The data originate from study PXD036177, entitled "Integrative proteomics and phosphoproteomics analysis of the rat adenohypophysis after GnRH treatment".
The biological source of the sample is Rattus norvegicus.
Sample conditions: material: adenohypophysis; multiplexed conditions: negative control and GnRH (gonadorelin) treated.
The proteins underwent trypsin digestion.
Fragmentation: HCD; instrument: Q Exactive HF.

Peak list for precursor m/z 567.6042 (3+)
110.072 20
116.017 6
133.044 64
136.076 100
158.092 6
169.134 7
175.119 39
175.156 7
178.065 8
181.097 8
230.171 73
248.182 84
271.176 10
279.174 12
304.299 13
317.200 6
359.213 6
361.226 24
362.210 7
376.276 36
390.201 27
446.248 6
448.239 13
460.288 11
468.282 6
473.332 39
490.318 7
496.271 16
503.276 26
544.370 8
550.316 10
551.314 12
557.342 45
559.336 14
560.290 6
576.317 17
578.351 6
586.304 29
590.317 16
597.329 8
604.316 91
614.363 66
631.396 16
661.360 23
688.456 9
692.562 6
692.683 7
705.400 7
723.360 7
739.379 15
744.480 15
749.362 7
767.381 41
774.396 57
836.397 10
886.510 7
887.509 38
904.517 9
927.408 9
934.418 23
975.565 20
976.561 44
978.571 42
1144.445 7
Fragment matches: 133.044 (C(cam) immonium), 136.076 (Y immonium), 158.092 (y1-NH3), 175.119 (y1), 230.171 (cleaved tag), 279.174 (y5++), 317.200 (b1), 361.226 (y3), 446.248 (b2), 460.288 (y4), 557.342 (y5), 576.317 (a4), 586.304 (b4-H2O), 597.329 (y6-NH3), 604.316 (b4), 614.363 (y6), 739.379 (a5), 749.362 (b5-H2O), 767.381 (b5), 774.396 (y7), 927.408 (b6), 934.418 (y8), 1144.445 (b8)
Rank 1: (tmt)-SEGTYC(cam)C(cam)GPVSVR
Estimated confidence: 99%
Could also be: none
Mods: a TMT 6/10/11-plex tag on the N-terminus, carbamidomethylation on C6 and carbamidomethylation on C7; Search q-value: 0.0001; Source protein: Protein-glutamine gamma-glutamyltransferase 2 (Tgm2, Q9WVJ6); Residues: 365-377; Taxon: Rattus norvegicus; Neutral mass: 1699.791 Da; Residues whose order the peaks leave open: G3-T4, S11-V12